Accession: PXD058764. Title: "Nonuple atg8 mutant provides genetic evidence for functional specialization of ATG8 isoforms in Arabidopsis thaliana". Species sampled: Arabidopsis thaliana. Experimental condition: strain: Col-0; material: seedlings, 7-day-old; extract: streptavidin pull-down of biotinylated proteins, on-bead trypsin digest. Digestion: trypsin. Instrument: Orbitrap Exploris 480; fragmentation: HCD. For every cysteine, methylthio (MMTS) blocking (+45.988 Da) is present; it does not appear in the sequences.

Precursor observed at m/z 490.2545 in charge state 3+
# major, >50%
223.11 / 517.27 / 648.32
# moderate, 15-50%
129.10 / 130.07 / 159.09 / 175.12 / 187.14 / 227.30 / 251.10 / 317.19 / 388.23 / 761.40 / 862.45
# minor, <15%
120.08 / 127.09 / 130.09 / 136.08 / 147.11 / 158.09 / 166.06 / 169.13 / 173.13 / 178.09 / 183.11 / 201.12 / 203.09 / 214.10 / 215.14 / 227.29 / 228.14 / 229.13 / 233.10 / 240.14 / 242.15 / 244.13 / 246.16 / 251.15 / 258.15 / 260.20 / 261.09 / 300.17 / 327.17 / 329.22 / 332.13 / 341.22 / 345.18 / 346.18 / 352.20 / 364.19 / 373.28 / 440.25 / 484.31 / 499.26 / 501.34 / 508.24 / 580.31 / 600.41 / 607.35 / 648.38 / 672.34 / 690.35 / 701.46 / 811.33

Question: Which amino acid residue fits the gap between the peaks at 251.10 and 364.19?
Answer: The distance between the peaks is 113.09, which fits the residue mass of leucine or isoleucine (L/I), 113.08.

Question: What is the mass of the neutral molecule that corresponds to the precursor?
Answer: From (m/z − 1.00728) × 3 we get 1467.742 Da.

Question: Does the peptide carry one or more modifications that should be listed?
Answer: None to report.

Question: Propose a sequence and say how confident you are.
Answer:
1. SYLSGVTIMEAAAR [0.99]

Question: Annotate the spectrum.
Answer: 175.12 y1+ +R, 246.16 y2+ +A, 317.19 y3+ +A, 388.23 y4+ +A, 517.27 y5+ +E, 648.32 y6+ +M, 761.40 y7+ +I, 862.45 y8+ +T, 251.10 b2+ +SY, 364.19 b3+ +L, 508.24 b5+ +SG, 158.09 y1-NH3+, 229.13 y2-NH3+, 300.17 y3-NH3+, 499.26 y5-H2O+, 233.10 b2-H2O+, 346.18 b3-H2O+, 690.35 b7-H2O+, 223.11 a2+, 173.13 int. LS-CO, 183.11 int. LS-H2O, 187.14 int. TI-CO, 201.12 int. LS, 215.14 int. TI, 240.14 int. LSG-H2O, 244.13 int. SGV, 258.15 int. LSG, 261.09 int. ME, 332.13 int. MEA, 345.18 int. SGVT, 136.08 Imm-Y

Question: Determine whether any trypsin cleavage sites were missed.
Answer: Zero.

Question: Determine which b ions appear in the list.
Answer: b2, b3 and b5.

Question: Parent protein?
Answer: Methylcrotonoyl-CoA carboxylase subunit alpha, mitochondrial (MCCA, Q42523), residues 95 to 108 (not unique: other genes encoding it, 2).